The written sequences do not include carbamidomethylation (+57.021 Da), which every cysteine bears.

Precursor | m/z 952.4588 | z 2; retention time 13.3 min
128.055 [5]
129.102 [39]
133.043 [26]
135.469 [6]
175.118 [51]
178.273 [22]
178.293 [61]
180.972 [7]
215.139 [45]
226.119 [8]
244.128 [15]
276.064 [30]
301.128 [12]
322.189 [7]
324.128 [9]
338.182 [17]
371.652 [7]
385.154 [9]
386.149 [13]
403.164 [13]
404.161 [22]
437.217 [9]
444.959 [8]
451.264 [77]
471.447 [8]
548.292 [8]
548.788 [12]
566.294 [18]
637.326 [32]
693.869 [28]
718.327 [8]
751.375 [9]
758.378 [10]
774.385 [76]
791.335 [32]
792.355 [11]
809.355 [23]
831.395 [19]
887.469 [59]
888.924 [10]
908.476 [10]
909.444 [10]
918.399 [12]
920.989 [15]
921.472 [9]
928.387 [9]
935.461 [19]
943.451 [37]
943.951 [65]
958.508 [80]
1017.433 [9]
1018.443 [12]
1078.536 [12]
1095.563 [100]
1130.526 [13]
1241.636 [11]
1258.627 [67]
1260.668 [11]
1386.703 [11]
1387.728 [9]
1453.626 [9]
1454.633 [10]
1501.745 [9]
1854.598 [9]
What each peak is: imm. C(cam) 133.043 | y1+ 175.118 | a2+ 215.139 | internal-DK 244.128 | internal-CD 276.064 | internal-YH 301.128 | internal-HAI 322.189 | internal-HAD 324.128 | y2+ 338.182 | b3-H2O+ 385.154 | b3+ 403.164 | internal-CDK 404.161 | y3+ 451.264 | y9++ 548.292 | y4+ 566.294 | y5+ 637.326 | y11++ 693.869 | b12-H2O++ 718.327 | y12++ 751.375 | y6+ 774.385 | b6-H2O+ 791.335 | b6+ 809.355 | y13++ 831.395 | y7+ 887.469 | b7-H2O+ 928.387 | precursor-H2O++ 943.451 | precursor-NH3++ 943.951 | y8+ 958.508 | b8+ 1017.433 | b8+ isotope 1018.443 | y9-NH3+ 1078.536 | y9+ 1095.563 | b9+ 1130.526 | y10+ 1258.627 | y11+ 1386.703 | b12+ 1453.626 | b12+ isotope 1454.633 | y12+ 1501.745
Sequence: EICDKYHAIHADIYR (0.99)
Molecular formula: C84H126N24O25S | Monoisotopic mass: 1902.9047 Da | Error: -0.9 ppm | Share of listed intensity explained: 76% | Backbone bonds with an ion: 13 of 14 | Source protein: Methionine--tRNA ligase, cytoplasmic (Mars1, Q68FL6) | Location: 333-347 | Protein's organism: Mus musculus | Residues whose order the peaks leave open: E1-I2

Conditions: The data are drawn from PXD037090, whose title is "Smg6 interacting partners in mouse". The biological source of the sample is Mus musculus. The sample: material: chromatoid body from testis; genotype: Smg6 germ-cell conditional knockout (Ngn3-Cre); extract: DDX4 immunoprecipitation (chromatoid body isolation). Proteolytic enzyme: trypsin. Acquired on LTQ Orbitrap Elite with HCD.